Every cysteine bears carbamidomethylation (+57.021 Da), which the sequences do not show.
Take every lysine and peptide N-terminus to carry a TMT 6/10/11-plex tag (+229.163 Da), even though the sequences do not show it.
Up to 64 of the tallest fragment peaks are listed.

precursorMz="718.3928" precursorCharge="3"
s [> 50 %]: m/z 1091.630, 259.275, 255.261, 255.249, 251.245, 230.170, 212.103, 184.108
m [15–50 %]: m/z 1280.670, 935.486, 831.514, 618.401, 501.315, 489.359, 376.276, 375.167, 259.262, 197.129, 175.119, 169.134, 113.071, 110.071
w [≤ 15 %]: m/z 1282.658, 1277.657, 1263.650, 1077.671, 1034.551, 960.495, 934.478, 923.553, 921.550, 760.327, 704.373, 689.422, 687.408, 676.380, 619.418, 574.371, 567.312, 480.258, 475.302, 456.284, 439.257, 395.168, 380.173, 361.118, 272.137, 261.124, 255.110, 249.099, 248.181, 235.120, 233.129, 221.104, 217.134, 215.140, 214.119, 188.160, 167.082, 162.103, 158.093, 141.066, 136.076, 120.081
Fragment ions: none
Top candidate: no confident match

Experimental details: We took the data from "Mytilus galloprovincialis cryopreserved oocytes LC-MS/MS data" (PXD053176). The origin of the sample is Mytilus galloprovincialis. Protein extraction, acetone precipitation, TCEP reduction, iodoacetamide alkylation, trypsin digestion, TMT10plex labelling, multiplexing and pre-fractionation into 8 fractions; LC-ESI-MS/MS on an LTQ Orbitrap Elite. Sample conditions: material: oocytes; multiplexed conditions: seawater control, DMSO 1.5 M, ethylene glycol 1.5 M, each cryoprotectant with flash freezing or monitored slow freezing; fraction: 6. Peptides were produced with trypsin as the protease. The instrument used was LTQ Orbitrap Elite.